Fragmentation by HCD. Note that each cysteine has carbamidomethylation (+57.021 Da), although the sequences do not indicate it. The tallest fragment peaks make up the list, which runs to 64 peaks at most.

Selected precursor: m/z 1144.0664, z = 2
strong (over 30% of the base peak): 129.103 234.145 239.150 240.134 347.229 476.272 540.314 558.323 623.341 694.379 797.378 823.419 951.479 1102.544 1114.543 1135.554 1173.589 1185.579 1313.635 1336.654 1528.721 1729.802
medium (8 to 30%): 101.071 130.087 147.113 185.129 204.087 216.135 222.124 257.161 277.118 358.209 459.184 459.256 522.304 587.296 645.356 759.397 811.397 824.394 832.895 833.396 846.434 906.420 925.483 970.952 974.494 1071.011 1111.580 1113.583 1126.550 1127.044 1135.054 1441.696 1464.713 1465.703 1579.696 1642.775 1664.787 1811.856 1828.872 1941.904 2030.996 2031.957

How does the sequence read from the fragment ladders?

The 2+ precursor at m/z 1144.0664 corresponds to a neutral mass of 2286.118 Da.

y series from the C-terminal end, starting value H2O + H+ (19.018):
y1 147.113: +128.095 = K
y2 234.145: +87.032 = S
y3 347.229: +113.084 = L/I
y4 476.272: +129.043 = E
y5 623.341: +147.069 = F
y6 694.379: +71.038 = A
y7 823.419: +129.040 = E
y8 951.479: +128.060 = Q
y9 1114.543: +163.064 = Y
y10 1185.579: +71.036 = A
y11 1313.635: +128.056 = Q
y12 1441.696: +128.061 = Q
y13 1528.721: +87.025 = S
y14 1642.775: +114.054 = N
y15 1729.802: +87.027 = S
y16 1828.872: +99.070 = V
End of the y ladder to MH+: 458.25 = a gap, not read here

In the b series, reading runs from the N-terminus and begins at a proton (1.007):
b2 257.161: +256.154 = a gap (could be K + Q, in either order)
b3 358.209: +101.048 = T
b4 459.256: +101.047 = T
b5 558.323: +99.067 = V
b6 645.356: +87.033 = S
b7 759.397: +114.041 = N
b8 846.434: +87.037 = S
b9 974.494: +128.060 = Q
b10 1102.544: +128.050 = Q
b11 1173.589: +71.045 = A
b12 1336.654: +163.065 = Y
b13 1464.713: +128.059 = Q
b15 1664.787: +200.074 = a gap (could be A + E, in either order)
b16 1811.856: +147.069 = F

Combined: <256.154>TTVSNSQQAYQEAFELSK. These steps give only the mass of each gap. Leu and Ile weigh the same, so both are written L.

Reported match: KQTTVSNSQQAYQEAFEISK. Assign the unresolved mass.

Gap 256.154 -> KQ (256.154)
Its calculated mass is 2286.113 Da, and the precursor gives 2286.118.

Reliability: confident, 99%
Fragment ions: imm Q 101.071; y1-H2O 129.103; y1-NH3 130.087; y1 147.113; y2-H2O 216.135; y2 234.145; b2-H2O 239.150; b2-NH3 240.134; b2 257.161; internal FE 277.118; y3 347.229; b3 358.209; b4 459.256; y4 476.272; b5-H2O 540.314; b5 558.323; b11²⁺ 587.296; y5 623.341; b6 645.356; y6 694.379; b7 759.397; b14²⁺ 797.378; y7 823.419; b15²⁺ 832.895; b15²⁺+i 833.396; b8 846.434; y8 951.479; b17²⁺ 970.952; b9 974.494; b19²⁺ 1071.011; b10 1102.544; y9 1114.543; prec-H2O²⁺ 1135.054; prec-NH3²⁺ 1135.554; b11 1173.589; y10 1185.579; y11 1313.635; b12 1336.654; y12 1441.696; b13 1464.713; y13 1528.721; y14 1642.775; b15 1664.787; y15 1729.802; b16 1811.856; y16 1828.872